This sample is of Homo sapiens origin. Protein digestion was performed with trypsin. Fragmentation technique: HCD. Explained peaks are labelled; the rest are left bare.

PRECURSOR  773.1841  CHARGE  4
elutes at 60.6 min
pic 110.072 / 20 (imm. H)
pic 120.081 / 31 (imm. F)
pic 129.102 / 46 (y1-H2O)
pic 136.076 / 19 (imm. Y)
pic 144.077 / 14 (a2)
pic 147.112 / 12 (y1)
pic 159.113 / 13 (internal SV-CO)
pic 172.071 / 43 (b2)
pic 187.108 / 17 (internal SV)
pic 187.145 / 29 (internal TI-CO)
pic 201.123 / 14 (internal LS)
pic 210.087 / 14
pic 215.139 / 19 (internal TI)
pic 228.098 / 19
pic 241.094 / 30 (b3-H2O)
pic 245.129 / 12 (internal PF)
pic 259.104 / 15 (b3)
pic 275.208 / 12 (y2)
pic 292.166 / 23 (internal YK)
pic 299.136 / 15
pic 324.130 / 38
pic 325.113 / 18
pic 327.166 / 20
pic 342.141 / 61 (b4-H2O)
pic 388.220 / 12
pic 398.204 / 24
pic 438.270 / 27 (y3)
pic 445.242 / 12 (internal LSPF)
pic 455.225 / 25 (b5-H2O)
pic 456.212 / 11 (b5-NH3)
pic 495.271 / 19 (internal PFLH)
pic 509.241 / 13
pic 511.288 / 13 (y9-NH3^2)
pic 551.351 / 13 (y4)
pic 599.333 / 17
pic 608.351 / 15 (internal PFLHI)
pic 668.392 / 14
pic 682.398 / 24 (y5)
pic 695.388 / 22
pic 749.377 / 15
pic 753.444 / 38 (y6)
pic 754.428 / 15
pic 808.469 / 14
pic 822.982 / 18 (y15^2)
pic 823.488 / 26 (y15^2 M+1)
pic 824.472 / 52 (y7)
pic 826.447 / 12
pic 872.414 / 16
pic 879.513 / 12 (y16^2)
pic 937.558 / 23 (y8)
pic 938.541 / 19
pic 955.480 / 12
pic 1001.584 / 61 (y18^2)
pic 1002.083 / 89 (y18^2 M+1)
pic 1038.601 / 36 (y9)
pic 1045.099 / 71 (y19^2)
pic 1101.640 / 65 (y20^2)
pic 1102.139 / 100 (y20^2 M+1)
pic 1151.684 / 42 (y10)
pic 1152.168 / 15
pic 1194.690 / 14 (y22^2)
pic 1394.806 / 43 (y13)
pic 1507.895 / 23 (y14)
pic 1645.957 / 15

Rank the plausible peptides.
NGSTIAGTSVLSPFLHIGSVITLAAMIYKK
Certainty: 0.99
Other contenders: none found

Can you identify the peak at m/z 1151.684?
Assignment for m/z 1151.684: y10, i.e. the last 10 residues (ITLAAMIYKK), charge 1+.

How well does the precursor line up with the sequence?
The error is +2.5 ppm, given a calculated m/z of 773.1821.